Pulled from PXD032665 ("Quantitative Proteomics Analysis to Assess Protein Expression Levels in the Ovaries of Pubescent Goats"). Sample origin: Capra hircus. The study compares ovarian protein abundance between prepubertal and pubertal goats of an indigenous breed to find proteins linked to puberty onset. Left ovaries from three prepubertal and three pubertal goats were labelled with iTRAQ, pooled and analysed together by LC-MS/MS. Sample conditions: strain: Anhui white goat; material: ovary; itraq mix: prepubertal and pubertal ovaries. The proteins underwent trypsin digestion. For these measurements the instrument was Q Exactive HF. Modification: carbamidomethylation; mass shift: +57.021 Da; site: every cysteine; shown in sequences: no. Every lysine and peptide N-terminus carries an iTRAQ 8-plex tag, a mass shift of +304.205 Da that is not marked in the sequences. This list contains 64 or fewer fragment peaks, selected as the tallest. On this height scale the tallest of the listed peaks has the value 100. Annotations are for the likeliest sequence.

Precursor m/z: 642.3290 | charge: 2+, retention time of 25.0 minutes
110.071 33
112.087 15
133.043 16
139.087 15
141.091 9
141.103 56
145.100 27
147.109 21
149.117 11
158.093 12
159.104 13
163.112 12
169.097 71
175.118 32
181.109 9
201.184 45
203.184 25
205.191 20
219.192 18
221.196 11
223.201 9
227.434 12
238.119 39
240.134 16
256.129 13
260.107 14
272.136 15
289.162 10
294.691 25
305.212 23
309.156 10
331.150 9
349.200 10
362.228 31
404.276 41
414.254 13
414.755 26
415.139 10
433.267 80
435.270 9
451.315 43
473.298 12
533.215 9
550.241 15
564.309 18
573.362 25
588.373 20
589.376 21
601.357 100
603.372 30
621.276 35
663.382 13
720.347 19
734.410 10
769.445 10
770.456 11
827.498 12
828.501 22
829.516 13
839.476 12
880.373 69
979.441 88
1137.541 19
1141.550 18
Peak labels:
y7 880.373
b1 404.276
y5 621.276
y1 175.118
cleaved tag 305.212
y6 720.347
b2 564.309
Imm-C(cam) 133.043
Imm-R-NH3 112.087
y4 550.241
y2-NH3 272.136
b3 663.382
y1-NH3 158.093
b4 734.410
y2 289.162
y4-NH3 533.215
Peptide: VCVATCNR
ID confidence: confident, 99%
Other candidates: none found
PTMs: only the fixed ones
Chemical formula: C44[13C]7H90N17[15N]O16S2
Precursor mass error: +0.4 ppm
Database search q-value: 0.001
Species: Capra hircus
Precursor neutral mass: 1282.643 Da